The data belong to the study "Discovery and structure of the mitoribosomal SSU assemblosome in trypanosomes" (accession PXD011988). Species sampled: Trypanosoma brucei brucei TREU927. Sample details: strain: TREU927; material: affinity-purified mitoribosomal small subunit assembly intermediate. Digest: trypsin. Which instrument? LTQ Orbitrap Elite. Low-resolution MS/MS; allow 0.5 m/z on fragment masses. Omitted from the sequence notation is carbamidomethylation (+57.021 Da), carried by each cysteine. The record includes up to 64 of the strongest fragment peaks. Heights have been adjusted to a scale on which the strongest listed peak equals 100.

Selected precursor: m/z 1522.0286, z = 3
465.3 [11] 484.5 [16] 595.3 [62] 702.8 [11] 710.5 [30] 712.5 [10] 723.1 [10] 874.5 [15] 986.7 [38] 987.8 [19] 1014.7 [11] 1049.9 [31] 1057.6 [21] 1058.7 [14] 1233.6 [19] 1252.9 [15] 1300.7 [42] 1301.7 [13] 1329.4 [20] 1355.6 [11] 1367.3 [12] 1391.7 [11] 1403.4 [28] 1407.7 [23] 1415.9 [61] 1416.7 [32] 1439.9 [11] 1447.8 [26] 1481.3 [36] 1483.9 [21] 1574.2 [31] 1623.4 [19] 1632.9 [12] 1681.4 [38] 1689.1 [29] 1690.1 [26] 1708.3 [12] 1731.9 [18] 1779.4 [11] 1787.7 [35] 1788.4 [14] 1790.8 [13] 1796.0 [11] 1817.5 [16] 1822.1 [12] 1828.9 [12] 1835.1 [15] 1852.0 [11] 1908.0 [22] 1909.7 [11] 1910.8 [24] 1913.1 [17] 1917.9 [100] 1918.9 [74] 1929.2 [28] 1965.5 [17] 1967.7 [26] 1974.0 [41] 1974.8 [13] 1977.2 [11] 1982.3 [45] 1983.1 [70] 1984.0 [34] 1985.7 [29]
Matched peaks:
y(4): 595.3
y(5): 710.5
y(7): 986.7
y(8): 1057.6
y(10): 1300.7
y(11): 1415.9
y(13): 1689.1
y(30)(2+): 1787.7
y(32)(2+): 1917.9
y(33)(2+): 1982.3
b(29)(2+): 1632.9
b(35)(2+): 1985.7
y(3)-17: 465.3
b(5)-18: 484.5
b(7)-18: 712.5
y(7) M+1: 987.8
y(8) M+1: 1058.7
y(10) M+1: 1301.7
y(11) M+1: 1416.7
Sequence: VSDTVVEPYNTTLSVHQLVEN(deam)SDESMCIDNEALYDICFR
Conf.: very low, 35%
Alternative assignments: VSDTVVEPYN(deam)TTLSVHQLVENSDESMCIDNEALYDICFR, very low, 15%; VSDTVVEPYNTTLSVHQLVENSDESMCIDN(deam)EALYDICFR, very low, 15%; VSDTVVEPYNTTLSVHQ(deam)LVENSDESMCIDNEALYDICFR, very low, 5%
Measured neutral mass: 4563.064 Da